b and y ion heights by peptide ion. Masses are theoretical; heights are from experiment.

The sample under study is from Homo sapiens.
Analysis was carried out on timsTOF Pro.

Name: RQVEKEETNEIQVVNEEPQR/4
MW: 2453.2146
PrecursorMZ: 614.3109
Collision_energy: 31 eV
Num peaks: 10
384.235 59 b3
400.230 100 y3
529.273 34 y4
622.299 92 b10^2
670.844 61 y11^2
742.871 65 b12^2
772.358 49 y6
871.427 30 y7
970.495 46 y8
1356.675 12 b11

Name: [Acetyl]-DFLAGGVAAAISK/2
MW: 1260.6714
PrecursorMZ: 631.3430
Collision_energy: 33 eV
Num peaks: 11
305.113 74 b2
347.229 76 y3
418.197 47 b3
489.303 81 y5
560.340 64 y6
659.409 46 y7
702.346 77 b7
716.430 35 y8
773.452 56 y9
844.489 100 y10
957.573 49 y11

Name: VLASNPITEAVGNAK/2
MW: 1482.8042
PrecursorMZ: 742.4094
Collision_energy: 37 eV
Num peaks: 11
389.214 48 y4
485.272 34 b5
488.283 55 y5
559.320 47 y6
688.362 40 y7
789.410 68 y8
902.494 18 y9
999.547 100 y10
1113.590 20 y11
1200.622 21 y12
1271.659 38 y13

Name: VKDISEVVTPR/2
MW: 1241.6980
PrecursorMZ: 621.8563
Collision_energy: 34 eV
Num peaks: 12
373.219 73 y3
456.282 65 b4
543.314 70 b5
571.356 56 y5
700.399 22 y6
771.425 49 b7
787.431 29 y7
870.493 49 b8
900.515 100 y8
971.541 66 b9
1015.542 98 y9
1143.637 41 y10

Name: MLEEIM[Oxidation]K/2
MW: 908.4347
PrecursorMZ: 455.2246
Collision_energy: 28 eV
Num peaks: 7
245.132 88 b2
294.148 100 y2
407.232 91 y3
536.275 39 y4
616.301 41 b5
665.317 31 y5
778.401 35 y6

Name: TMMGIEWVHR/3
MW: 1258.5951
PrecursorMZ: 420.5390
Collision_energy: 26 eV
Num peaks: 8
312.178 70 y2
411.246 50 y3
421.157 32 b4
448.741 79 y7^2
597.326 81 y4
726.368 77 y5
896.474 100 y7
1027.514 26 y8

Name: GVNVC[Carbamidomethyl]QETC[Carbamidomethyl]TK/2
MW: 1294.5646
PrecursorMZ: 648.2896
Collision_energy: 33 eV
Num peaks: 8
271.140 100 b3
408.191 33 y3
509.239 39 y4
638.281 27 y5
766.340 44 y6
926.371 42 y7
1025.439 22 y8
1139.482 24 y9

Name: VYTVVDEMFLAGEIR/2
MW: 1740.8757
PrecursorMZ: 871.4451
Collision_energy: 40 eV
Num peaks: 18
263.139 82 b2
288.203 74 y2
364.187 100 b3
417.246 41 y3
463.255 16 b4
474.267 53 y4
545.304 68 y5
658.388 49 y6
677.350 46 b6
805.457 58 y7
806.393 25 b7
936.497 68 y8
937.434 22 b8
1065.540 39 y9
1084.502 64 b9
1180.567 40 y10
1279.635 36 y11
1378.703 35 y12

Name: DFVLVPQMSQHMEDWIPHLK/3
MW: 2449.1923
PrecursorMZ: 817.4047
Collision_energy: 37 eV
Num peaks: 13
263.103 100 b2
362.171 9 b3
397.256 19 y3
475.255 9 b4
494.309 65 y4
574.324 63 b5
793.472 85 y6
826.390 89 y13^2
908.499 88 y7
938.945 65 y15^2
988.479 73 y16^2
1037.542 37 y8
1045.021 67 y17^2

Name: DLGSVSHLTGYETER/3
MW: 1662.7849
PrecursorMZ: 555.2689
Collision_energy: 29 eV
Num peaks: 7
229.118 69 b2
646.318 75 y11^2
718.344 100 y13^2
754.337 68 y6
855.384 98 y7
968.468 31 y8
1105.527 55 y9

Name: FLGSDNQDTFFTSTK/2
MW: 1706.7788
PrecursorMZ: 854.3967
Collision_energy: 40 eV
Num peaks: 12
335.193 60 y3
405.213 37 b4
436.240 74 y4
583.309 76 y5
634.283 71 b6
730.377 51 y6
831.425 66 y7
946.452 56 y8
978.416 100 b9
1074.510 14 y9
1188.553 47 y10
1447.634 69 y13

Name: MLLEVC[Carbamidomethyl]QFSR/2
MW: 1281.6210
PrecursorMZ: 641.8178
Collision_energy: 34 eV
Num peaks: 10
245.132 51 b2
262.151 27 y2
358.216 66 b3
409.219 74 y3
586.327 27 b5
697.309 100 y5
746.358 51 b6
796.377 77 y6
925.420 50 y7
1038.504 86 y8

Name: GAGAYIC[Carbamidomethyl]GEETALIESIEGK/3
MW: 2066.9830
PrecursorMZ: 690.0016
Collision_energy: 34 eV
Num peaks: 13
147.113 8 y1
533.272 77 b6
533.293 100 y5
662.336 72 y6
693.302 54 b7
775.420 64 y7
879.367 18 b9
888.504 87 y8
906.440 32 y16^2
959.541 35 y9
1008.409 37 b10
1060.589 64 y10
1189.631 36 y11

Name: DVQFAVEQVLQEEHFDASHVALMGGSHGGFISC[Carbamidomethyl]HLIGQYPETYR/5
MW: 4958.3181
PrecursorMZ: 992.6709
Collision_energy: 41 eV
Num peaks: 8
343.161 6 b3
490.230 54 b4
561.267 100 b5
665.325 47 y5
917.436 22 b8
999.481 69 y17^2
1013.469 62 y8
1126.553 7 y9